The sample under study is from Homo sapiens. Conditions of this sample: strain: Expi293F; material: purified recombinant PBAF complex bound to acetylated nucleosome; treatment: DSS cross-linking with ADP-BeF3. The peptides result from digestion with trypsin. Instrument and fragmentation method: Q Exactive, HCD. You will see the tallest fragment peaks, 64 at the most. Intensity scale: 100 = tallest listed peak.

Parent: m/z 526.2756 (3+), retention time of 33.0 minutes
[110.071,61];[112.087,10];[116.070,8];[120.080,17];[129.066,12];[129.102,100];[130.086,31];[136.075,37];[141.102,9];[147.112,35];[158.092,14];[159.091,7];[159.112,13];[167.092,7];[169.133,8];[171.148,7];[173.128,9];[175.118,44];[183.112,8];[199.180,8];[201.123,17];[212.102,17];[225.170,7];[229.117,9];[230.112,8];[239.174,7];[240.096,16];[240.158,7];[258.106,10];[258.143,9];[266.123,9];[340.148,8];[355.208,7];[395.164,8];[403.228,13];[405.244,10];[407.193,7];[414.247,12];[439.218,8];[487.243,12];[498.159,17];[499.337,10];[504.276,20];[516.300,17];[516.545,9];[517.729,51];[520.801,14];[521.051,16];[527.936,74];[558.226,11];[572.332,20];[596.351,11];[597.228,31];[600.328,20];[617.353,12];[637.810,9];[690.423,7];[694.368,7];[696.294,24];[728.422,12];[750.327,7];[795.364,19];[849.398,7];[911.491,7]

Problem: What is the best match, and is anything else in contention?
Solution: RLC[+57.0215]GLKVEVDMEK - 99%

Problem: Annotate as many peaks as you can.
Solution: 112.087: immonium R-NH3 | 129.102: y1-H2O | 130.086: y1-NH3 | 147.112: y1 | 258.143: y2-H2O | 405.244: b7-H2O++ | 407.193: y3 | 414.247: b7++ | 487.243: b4 | 572.332: a5 | 600.328: b5 | 728.422: b6 | 750.327: y6 | 849.398: y7

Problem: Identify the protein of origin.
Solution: SWI/SNF-related matrix-associated actin-dependent regulator of chromatin subfamily E member 1 (SMARCE1, Q969G3), residues 272 to 284.

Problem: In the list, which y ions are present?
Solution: y1, y3, y6 and y7.

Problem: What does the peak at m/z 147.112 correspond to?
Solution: m/z 147.112 represents y1, namely the last residue (K), charge 1+.

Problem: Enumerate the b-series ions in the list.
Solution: b4, b5, b6 and b7.